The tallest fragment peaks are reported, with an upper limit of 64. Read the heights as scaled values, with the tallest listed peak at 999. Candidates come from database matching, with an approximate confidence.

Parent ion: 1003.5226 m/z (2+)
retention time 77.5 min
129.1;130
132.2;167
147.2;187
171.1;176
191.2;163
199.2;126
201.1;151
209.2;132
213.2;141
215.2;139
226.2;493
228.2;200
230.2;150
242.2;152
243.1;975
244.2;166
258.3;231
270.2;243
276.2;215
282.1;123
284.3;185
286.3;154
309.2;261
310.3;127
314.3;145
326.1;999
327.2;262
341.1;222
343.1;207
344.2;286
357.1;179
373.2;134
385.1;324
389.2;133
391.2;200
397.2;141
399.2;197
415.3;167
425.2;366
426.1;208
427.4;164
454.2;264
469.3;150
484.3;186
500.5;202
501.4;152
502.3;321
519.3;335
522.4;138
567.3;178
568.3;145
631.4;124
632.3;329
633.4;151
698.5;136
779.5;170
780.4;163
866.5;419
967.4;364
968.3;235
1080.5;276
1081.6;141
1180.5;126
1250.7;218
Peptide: NQTVVDVAVLTSFLQDEK (confidence 99%)
Molecular formula: C88H144N22O31; Monoisotopic mass: 2005.0368 Da; Backbone bonds with an ion: 12 of 17; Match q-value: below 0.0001; From protein: Phospholipid-transporting ATPase ABCA1 (ABCA1, O95477); Protein positions: 2238-2255
Fragment matches:
m/z 129.1: y1-H2O
m/z 147.2: y1
m/z 215.2: a2
m/z 226.2: b2-NH3
m/z 243.1: b2
m/z 276.2: y2
m/z 326.1: b3-H2O
m/z 344.2: b3
m/z 373.2: y3-H2O
m/z 391.2: y3
m/z 415.3: a4
m/z 425.2: b4-H2O
m/z 519.3: y4
m/z 632.3: y5
m/z 633.4: y5 M+1
m/z 779.5: y6
m/z 866.5: y7
m/z 967.4: y8
m/z 968.3: y8 M+1
m/z 1080.5: y9
m/z 1081.6: y9 M+1
m/z 1250.7: y11

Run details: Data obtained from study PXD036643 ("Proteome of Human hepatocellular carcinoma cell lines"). The biological source of the sample is Homo sapiens. Conditions of this sample: run type: fraction series; strain: HCCLM3; material: cultured cells; health: hepatocellular carcinoma; medium: DMEM with 10% fetal bovine serum; extract: whole-cell lysate tryptic peptides, high-pH reversed-phase fractionated; fraction: 6. Proteolysis was carried out with trypsin. Acquisition: HCD on Q Exactive HF. MS2 resolution: low (0.5 m/z tolerance).